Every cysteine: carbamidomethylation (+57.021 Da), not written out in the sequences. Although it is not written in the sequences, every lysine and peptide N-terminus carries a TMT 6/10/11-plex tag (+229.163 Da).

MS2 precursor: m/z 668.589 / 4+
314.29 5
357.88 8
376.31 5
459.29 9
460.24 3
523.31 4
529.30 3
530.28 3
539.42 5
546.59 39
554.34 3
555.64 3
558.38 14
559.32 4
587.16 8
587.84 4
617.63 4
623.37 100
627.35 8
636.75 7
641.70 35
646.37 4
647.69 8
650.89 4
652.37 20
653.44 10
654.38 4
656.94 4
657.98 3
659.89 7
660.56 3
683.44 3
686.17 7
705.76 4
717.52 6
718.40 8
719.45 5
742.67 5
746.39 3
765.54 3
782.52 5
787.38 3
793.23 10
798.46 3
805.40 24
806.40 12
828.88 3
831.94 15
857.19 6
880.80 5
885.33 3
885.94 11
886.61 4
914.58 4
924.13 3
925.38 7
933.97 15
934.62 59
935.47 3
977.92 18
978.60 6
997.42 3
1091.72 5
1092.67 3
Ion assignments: y5 523.31; y6 +E 652.37; y7 +L 765.54; y14^2+ 793.23; y16^2+ +GA 857.19; y17^2+ +G 885.94; y18^2+ +P 933.97; y18^3+ 623.37; y19^2+ +S 977.92; b2 +DN 459.29; b3 +V 558.38; b4 +C 718.40; b5 +S 805.40; b5-H2O 787.38; b2 13C 460.24; b3 13C 559.32; y6 13C 653.44; b4 13C 719.45; b5 13C 806.40
Suggested sequence: DNVCSPGGATIHALHFLESGGFR
Match confidence: near certain
Mods: only the fixed ones | Matched intensity: 45% | Bond coverage: 10 of 22 | Protein: Pyrroline-5-carboxylate reductase 2 (PYCR2, Q96C36) | Protein's organism: Homo sapiens | Neutral mass: 2670.327 Da | Residues whose order the peaks leave open: D1-N2, G8-A9, T10-F16, S19-R23

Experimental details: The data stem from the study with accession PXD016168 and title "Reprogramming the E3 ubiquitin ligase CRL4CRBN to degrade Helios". Sample origin: Homo sapiens. The proteins had been digested by trypsin. The fragmentation method was CID, and the measurements were made on Orbitrap Fusion Lumos. Fragment m/z values are accurate only to about 0.5.